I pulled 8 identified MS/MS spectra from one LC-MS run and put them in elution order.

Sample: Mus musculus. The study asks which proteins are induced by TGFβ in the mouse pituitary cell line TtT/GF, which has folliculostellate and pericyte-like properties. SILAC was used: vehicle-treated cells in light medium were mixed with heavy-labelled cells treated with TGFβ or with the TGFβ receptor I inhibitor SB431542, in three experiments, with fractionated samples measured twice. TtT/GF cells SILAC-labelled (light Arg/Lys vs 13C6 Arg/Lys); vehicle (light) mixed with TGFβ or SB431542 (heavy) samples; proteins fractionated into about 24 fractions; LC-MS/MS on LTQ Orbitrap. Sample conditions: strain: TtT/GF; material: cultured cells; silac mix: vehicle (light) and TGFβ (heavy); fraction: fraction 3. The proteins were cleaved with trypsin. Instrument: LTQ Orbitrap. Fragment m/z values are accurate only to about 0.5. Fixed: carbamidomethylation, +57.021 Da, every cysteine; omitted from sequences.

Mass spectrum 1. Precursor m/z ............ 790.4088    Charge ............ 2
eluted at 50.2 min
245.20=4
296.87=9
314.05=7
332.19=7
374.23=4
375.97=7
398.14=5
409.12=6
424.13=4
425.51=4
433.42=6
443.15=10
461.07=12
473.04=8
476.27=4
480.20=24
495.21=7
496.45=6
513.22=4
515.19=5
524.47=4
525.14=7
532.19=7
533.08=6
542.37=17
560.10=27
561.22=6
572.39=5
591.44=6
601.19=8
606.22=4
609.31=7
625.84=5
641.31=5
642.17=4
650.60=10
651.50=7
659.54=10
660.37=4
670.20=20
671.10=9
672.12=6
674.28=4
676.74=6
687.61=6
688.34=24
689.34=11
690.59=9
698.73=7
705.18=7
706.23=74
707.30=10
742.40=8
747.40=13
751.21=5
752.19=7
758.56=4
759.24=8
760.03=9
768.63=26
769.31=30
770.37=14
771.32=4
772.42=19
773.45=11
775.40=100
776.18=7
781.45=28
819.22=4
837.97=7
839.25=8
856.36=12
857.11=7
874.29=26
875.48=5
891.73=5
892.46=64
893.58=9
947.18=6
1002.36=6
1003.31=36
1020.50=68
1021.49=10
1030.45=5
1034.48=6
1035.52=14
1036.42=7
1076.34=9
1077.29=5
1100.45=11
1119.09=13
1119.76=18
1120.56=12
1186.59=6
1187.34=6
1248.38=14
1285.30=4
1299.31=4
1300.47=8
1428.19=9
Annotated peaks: b3-H2O = 314.05, b3 = 332.19, y4 = 409.12, b4-H2O = 443.15, b4 = 461.07, y5 = 480.20, a5 = 532.19, b5 = 560.10, b5 13C = 561.22, y6 = 609.31, b6-H2O = 670.20, b6 = 688.34, b6 13C = 689.34, y7 = 706.23, y7 13C = 707.30, b7-H2O = 769.31, b7-H2O 13C = 770.37, precursor-H2O++ = 781.45, b8-H2O = 856.36, b8 = 874.29, y9 = 892.46, y9 13C = 893.58, y10-H2O = 1002.36, y10 = 1020.50, y10 13C = 1021.49, b10 = 1100.45, y11 = 1119.76, y11 13C = 1120.56, y12 = 1248.38
Proposed peptide: SPFEVQVSPEAGAQK(+6) [0.99]

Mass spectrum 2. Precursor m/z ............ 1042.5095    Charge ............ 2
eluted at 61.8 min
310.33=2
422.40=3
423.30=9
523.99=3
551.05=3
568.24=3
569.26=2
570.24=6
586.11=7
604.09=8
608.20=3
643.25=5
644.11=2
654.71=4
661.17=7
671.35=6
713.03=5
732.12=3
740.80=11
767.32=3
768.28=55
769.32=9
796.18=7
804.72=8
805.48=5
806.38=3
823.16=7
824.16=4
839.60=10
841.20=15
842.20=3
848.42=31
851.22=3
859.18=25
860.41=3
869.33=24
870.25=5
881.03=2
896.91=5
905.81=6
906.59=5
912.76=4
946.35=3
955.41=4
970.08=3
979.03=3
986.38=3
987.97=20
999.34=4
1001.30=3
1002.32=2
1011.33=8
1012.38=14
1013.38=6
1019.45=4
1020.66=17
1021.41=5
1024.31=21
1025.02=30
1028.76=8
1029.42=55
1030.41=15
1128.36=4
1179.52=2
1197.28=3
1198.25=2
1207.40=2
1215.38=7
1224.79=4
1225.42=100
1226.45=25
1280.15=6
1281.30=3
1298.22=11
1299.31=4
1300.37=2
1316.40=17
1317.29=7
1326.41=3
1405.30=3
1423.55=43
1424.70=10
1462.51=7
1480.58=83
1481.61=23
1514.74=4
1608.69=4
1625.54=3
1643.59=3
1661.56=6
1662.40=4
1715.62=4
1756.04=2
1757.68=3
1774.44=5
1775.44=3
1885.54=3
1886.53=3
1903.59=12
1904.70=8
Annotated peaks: y3 = 423.30, y4 = 570.24, b6-H2O = 586.11, b6 = 604.09, b7-H2O = 643.25, b7 = 661.17, y5 = 671.35, y13++ = 740.80, y6 = 768.28, y6 13C = 769.32, y14++ = 804.72, b9-H2O = 841.20, y15++ = 848.42, y7-H2O = 851.22, b9 = 859.18, y7 = 869.33, y7 13C = 870.25, y16++ = 905.81, y17++ = 955.41, y8-H2O = 1011.33, y8-NH3 = 1012.38, y8-NH3 13C = 1013.38, y8 = 1029.42, y8 13C = 1030.41, y9 = 1128.36, b12-H2O = 1197.28, y10-H2O = 1207.40, b12 = 1215.38, y10 = 1225.42, y10 13C = 1226.45, b13 = 1316.40, b13 13C = 1317.29, y12 = 1423.55, y12 13C = 1424.70, y13-H2O = 1462.51, y13 = 1480.58, y13 13C = 1481.61, y14 = 1608.69, b16-H2O = 1643.59, b16 = 1661.56, b16 13C = 1662.40, b17-NH3 = 1757.68, b18 = 1903.59, b18 13C = 1904.70
Proposed peptide: SSVDSQGPTPVCTPTFLER(+6) [0.99]

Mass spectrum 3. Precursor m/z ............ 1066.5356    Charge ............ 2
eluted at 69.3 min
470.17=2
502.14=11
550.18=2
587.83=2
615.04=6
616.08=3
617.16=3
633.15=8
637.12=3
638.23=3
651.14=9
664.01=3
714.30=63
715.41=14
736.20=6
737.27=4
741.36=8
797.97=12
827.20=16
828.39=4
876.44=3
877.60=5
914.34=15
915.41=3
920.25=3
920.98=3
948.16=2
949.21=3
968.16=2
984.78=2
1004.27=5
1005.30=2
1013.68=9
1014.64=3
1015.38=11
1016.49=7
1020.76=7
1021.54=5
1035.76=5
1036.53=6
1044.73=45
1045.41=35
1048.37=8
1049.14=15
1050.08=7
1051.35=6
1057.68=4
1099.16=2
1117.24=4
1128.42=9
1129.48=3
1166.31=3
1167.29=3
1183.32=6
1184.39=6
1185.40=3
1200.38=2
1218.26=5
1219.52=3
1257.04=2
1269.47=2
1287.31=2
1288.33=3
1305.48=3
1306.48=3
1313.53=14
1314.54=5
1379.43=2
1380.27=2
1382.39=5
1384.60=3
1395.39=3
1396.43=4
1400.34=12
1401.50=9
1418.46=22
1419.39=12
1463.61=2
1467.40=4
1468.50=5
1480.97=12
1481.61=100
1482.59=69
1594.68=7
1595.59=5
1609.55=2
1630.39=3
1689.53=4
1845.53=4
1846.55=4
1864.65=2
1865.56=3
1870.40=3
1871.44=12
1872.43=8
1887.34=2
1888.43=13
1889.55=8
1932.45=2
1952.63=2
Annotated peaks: y4 = 502.14, y5 = 617.16, b6-H2O = 633.15, b6 = 651.14, y6 = 714.30, y6 13C = 715.41, y14++ = 741.36, y15++ = 797.97, y7 = 827.20, y7 13C = 828.39, y8 = 914.34, y8 13C = 915.41, b10 = 1004.27, b10 13C = 1005.30, y9 = 1015.38, y9 13C = 1016.49, y10 = 1128.42, y10 13C = 1129.48, b12-H2O = 1200.38, b13 = 1305.48, b13 13C = 1306.48, y12 = 1313.53, y12 13C = 1314.54, y13 = 1384.60, b14 = 1418.46, b14 13C = 1419.39, y14-H2O = 1463.61, y14 = 1481.61, y14 13C = 1482.59, y15 = 1594.68, y15 13C = 1595.59
Proposed peptide: YESSALPAGQLTSLPDYASR(+6) [0.99]

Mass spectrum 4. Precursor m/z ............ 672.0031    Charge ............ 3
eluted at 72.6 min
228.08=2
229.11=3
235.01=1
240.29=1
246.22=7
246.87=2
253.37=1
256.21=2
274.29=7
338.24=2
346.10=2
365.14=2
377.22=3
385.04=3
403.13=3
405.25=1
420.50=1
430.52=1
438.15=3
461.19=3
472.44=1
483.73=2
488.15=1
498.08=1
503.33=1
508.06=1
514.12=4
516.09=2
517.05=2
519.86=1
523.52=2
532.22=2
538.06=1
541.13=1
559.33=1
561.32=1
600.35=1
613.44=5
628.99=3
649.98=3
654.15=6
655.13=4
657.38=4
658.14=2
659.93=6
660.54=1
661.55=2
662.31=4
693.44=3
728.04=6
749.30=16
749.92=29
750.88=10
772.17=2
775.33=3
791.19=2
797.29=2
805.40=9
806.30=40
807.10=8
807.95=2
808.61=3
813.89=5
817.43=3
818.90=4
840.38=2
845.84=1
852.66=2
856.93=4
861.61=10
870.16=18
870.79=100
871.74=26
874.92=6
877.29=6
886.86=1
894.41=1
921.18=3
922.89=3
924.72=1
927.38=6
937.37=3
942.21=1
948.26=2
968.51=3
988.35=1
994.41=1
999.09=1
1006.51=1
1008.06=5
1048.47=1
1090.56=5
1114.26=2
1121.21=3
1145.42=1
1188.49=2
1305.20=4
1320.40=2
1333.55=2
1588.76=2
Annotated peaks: a2 = 246.22, b2 = 274.29, b3 = 403.13, b4 = 516.09, y5 = 693.44, y12++ = 749.92, y13++ = 806.30, y6 = 808.61, y14++ = 870.79, y15++ = 927.38, y7 = 937.37
Proposed peptide: CLELFTELAEDK(+6)ENYK(+6) [0.99]

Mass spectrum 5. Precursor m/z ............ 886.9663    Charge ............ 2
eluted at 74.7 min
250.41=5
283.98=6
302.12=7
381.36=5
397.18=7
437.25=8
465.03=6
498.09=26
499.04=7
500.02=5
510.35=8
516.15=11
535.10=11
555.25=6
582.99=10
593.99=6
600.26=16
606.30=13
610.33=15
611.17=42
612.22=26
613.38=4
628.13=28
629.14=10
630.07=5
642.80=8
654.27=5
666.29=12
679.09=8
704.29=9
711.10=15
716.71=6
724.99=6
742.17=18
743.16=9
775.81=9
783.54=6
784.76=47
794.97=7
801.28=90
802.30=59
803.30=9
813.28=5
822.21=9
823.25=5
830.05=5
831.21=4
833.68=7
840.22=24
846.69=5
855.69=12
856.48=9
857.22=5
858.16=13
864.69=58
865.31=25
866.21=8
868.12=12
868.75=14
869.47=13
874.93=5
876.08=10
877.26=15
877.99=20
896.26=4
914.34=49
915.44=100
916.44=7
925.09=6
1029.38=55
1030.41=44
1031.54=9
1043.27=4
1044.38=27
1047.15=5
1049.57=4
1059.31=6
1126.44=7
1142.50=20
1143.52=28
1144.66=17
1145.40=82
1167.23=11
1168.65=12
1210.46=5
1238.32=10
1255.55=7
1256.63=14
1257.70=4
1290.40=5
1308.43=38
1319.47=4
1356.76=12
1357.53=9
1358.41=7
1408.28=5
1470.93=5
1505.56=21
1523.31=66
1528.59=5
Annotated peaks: b3-H2O = 283.98, b3 = 302.12, b4 = 465.03, y5 = 535.10, y6 = 606.30, b5 = 628.13, b5 13C = 629.14, b6-H2O = 711.10, y14++ = 784.76, y8-NH3 = 801.28, y8-NH3 13C = 802.30, y15++ = 813.28, a7 = 830.05, b7-H2O = 840.22, b7 = 858.16, precursor-H2O++ = 877.99, y9 = 915.44, y9 13C = 916.44, y10 = 1044.38, y11 = 1145.40, b10 = 1167.23, a11 = 1210.46, b11 = 1238.32, y12-H2O = 1290.40, y12 = 1308.43, b14-H2O = 1505.56, b14 = 1523.31
Proposed peptide: FGPYYTEPVIAGLDPK(+6) [0.99]

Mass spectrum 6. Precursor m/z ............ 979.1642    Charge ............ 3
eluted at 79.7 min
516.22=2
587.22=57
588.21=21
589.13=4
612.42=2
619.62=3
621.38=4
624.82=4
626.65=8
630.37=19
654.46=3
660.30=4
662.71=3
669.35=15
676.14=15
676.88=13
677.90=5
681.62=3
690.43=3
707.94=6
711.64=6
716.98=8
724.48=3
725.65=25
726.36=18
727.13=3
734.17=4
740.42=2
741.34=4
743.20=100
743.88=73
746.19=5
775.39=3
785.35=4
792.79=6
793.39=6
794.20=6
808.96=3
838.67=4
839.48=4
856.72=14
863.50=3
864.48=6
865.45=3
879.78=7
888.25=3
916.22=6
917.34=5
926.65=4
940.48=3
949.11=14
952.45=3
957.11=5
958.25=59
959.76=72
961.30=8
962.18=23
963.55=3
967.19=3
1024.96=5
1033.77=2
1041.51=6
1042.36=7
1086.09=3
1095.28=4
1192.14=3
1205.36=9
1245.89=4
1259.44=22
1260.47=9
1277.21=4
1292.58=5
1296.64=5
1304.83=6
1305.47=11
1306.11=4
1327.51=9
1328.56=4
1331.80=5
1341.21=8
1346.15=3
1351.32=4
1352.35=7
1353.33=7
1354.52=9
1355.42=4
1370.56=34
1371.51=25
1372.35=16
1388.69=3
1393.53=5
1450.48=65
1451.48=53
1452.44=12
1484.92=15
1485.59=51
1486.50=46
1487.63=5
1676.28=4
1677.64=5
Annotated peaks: y4 = 516.22, y11++ = 630.37, b14++ = 676.14, b15-H2O++ = 716.98, b15++ = 725.65, y13++ = 743.20, y6 = 746.19, y18++ = 1024.96, y11 = 1259.44, y11 13C = 1260.47, y24++ = 1305.47, b26++ = 1327.51, y12-H2O = 1370.56, y12-H2O 13C = 1371.51, b15 = 1450.48, b15 13C = 1451.48, y13 = 1485.59, y13 13C = 1486.50
Proposed peptide: AALAGGTTMIIDHVVPEPESSLTEAYEK(+6) [0.85]

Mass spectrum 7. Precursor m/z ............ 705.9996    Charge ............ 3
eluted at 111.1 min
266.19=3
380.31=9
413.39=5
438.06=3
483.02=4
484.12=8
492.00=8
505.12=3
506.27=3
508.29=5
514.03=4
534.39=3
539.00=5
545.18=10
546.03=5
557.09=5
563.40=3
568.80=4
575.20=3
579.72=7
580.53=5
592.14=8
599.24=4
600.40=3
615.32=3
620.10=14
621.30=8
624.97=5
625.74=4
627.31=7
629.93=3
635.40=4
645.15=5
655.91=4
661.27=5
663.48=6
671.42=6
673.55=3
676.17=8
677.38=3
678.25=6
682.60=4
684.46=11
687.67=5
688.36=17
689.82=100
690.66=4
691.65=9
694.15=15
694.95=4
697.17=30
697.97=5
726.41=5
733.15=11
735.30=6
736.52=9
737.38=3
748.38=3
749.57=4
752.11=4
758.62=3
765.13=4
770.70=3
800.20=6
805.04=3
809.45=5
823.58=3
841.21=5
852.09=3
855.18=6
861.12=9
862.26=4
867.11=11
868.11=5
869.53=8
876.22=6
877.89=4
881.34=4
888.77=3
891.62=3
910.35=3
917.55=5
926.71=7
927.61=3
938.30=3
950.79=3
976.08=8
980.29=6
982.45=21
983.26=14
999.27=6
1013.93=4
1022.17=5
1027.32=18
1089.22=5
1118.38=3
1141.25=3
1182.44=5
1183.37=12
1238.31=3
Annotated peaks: y2 = 266.19, y3 = 380.31, y4 = 508.29, b8++ = 545.18, a4 = 592.14, b4 = 620.10, b5 = 733.15, y6 = 736.52, y6 13C = 737.38, b6 = 861.12, b6 13C = 862.26, y7 = 867.11, y7 13C = 868.11, b15++ = 982.45, y8 = 1027.32, b8 = 1089.22
Proposed peptide: CCLWIQDLCMDLQNLK(+6) [0.90]

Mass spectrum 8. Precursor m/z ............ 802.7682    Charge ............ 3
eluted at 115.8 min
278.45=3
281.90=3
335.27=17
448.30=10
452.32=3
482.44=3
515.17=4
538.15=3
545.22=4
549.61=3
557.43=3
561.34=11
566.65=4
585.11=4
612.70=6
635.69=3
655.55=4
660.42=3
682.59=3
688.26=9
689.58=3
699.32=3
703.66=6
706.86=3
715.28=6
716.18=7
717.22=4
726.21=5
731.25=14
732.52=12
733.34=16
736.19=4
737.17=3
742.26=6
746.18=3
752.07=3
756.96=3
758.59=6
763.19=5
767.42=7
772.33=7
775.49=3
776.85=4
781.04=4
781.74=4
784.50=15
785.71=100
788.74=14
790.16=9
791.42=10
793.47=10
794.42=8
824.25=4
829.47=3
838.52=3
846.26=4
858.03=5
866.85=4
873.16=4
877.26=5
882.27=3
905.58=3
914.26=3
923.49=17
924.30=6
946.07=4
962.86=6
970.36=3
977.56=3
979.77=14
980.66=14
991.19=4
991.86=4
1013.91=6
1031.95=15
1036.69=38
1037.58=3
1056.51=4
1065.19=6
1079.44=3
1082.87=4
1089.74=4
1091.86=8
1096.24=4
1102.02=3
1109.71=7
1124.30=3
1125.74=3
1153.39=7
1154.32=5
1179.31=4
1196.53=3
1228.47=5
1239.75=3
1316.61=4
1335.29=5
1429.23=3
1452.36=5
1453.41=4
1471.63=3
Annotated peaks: y3 = 335.27, y4 = 448.30, y5 = 561.34, y7 = 731.25, b13++ or y14-H2O++ = 788.74, b16++ = 923.49, y9 = 977.56, b17++ = 979.77, y18++ = 1031.95, b18++ = 1036.69, y10 = 1091.86
Proposed peptide: VMIPQDEYPEINFVGLLIGPR(+6) [0.90]